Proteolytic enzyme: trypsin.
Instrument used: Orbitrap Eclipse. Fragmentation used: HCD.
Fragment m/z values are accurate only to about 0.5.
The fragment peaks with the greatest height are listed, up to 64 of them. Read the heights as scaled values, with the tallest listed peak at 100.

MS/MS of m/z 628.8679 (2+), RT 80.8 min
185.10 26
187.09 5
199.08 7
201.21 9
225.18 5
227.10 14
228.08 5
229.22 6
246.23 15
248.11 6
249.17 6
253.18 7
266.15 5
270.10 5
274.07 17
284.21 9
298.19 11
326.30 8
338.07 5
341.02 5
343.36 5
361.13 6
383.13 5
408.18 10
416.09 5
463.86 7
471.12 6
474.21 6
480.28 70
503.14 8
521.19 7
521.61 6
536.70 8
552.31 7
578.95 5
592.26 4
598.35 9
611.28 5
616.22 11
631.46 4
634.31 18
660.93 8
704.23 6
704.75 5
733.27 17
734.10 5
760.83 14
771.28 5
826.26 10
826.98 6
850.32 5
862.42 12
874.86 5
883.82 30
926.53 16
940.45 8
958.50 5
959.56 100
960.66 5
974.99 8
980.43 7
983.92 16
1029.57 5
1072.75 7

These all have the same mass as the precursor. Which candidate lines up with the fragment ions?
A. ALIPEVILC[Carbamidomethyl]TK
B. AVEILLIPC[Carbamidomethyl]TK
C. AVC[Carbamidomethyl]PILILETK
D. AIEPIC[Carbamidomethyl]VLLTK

It is A, ALIPEVILC[Carbamidomethyl]TK. A count of matched b and y ions gives 12 for A, 2 for B, 3 for C and 7 for D.

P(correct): 99%
Fragment annotation: {"y2": 248.11, "y3": 408.18, "y4": 521.19, "y5": 634.31, "y6": 733.27, "y7": 862.42, "y8": 959.56, "y8^2": 480.28, "b2": 185.10, "b3": 298.19, "y4-H2O": 503.14, "a3": 270.10, "y6 M+1": 734.10, "y8 M+1": 960.66}